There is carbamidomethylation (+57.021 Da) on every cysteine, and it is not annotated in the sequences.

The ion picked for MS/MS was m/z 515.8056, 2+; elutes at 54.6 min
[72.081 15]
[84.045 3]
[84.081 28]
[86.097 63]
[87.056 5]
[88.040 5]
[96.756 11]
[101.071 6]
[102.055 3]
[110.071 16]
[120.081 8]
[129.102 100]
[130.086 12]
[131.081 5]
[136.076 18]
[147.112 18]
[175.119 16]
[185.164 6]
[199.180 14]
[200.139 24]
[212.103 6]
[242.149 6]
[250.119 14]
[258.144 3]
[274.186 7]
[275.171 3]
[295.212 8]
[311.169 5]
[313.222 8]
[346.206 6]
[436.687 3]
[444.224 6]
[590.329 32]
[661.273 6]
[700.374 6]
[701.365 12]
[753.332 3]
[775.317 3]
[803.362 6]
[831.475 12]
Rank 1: AKIQPFAQK
Reliability: 99%
Modified residues: none; Molecular formula: C48H79N13O12; Monoisotopic mass: 1029.5971 Da; Cleavages seen: 6 of 8; From protein: Lysosome-associated membrane glycoprotein 5 (TRIADDRAFT_63491, B3RKY6); Location: 235-243; Measured neutral mass: 1029.597 Da; Residues the ladder does not order: A1-K2, P5-F6
Fragment assignments:
Imm-Q-NH3: 84.045
Imm-K-NH3: 84.081
Imm-L/I: 86.097
Imm-Q: 101.071
Imm-F: 120.081
y1-H2O: 129.102
y1-NH3: 130.086
y1: 147.112
b2: 200.139
y2-NH3: 258.144
y2: 275.171
b3-H2O: 295.212
b3: 313.222
y3: 346.206
int. QPFA: 444.224
y5: 590.329
y6-NH3: 701.365
y7: 831.475

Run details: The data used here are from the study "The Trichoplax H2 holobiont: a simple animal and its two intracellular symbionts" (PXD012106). The biological source of the sample is Trichoplax sp. H2. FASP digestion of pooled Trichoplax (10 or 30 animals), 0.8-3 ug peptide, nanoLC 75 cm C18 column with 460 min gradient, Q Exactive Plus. Sample conditions: material: whole animals. Digestion: trypsin. How were the ions fragmented? By HCD.